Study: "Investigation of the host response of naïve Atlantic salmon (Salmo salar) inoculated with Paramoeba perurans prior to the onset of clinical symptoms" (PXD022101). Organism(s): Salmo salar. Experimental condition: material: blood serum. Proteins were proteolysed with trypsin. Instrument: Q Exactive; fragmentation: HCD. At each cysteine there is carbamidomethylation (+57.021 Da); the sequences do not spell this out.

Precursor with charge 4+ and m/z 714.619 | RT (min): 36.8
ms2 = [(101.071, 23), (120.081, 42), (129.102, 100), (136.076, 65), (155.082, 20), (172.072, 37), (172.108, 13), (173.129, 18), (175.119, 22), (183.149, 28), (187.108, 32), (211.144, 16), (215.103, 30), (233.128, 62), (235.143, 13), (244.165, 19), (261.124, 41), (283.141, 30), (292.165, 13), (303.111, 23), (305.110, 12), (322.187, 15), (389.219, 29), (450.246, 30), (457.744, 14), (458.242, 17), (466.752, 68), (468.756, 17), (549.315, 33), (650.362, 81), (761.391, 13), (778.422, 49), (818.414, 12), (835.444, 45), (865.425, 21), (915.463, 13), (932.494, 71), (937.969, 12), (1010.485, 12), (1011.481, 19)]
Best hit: PYKPMTFVQTDKPIYNPGQTVQFR
Confidence in the match: 90%
Formula: C132H199N33O36S
Bonds covered: 11 of 23
From protein: Alpha-2-macroglobulin (LOC106580921, A0A1S3NRT6)
Location: 122-145
Taxon: Salmo salar
Identified fragments: y1 175.119, y2 322.187, y3 450.246, y4 549.315, y5 650.362, y6 778.422, y7 835.444, y8 932.494, y8²⁺ 466.752, b2 261.124, b3 389.219, b7 865.425, y6-NH3 761.391, y7-NH3 818.414, y8-NH3 915.463, y8-H2O²⁺ 457.744, y8-NH3²⁺ 458.242, y16-NH3²⁺ 937.969, a2 233.128, int PG 155.082, int PI-CO 183.149, int PI 211.144, int PGQ 283.141, int YK 292.165, imm(Q) 101.071, imm(F) 120.081, imm(Y) 136.076